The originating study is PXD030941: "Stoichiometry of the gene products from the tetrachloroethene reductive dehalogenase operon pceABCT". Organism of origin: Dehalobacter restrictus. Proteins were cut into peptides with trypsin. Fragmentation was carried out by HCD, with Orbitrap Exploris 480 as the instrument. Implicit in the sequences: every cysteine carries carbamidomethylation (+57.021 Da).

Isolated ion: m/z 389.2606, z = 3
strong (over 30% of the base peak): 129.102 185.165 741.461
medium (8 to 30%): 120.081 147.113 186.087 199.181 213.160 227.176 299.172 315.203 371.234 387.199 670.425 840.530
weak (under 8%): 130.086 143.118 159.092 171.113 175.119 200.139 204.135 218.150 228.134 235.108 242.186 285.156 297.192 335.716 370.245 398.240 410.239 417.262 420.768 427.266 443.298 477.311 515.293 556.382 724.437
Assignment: VILVANLKPAK, probability 99%
Modifications: none; Chemical formula: C55H100N14O13; Error: +0.5 ppm; Share of listed intensity explained: 88%; Backbone bonds with an ion: 9 of 10; From protein: Methionine--tRNA ligase (metG, A0A857DEP2); Order taken from the database: V1-I2
Peak annotations:
147.113 y1
218.150 y2
315.203 y3
443.298 y4
556.382 y5
670.425 y6
335.716 y6²⁺
741.461 y7
371.234 y7²⁺
840.530 y8
420.768 y8²⁺
477.311 y9²⁺
213.160 b2
129.102 y1-H2O
130.086 y1-NH3
200.139 y2-H2O
297.192 y3-H2O
724.437 y7-NH3
185.165 a2
143.118 internal VA-CO
171.113 internal VA
186.087 internal AN
199.181 internal IL-CO
227.176 internal IL
228.134 internal NL
242.186 internal LK
285.156 internal VAN
299.172 internal ANL
398.240 internal LVAN
427.266 internal ANLK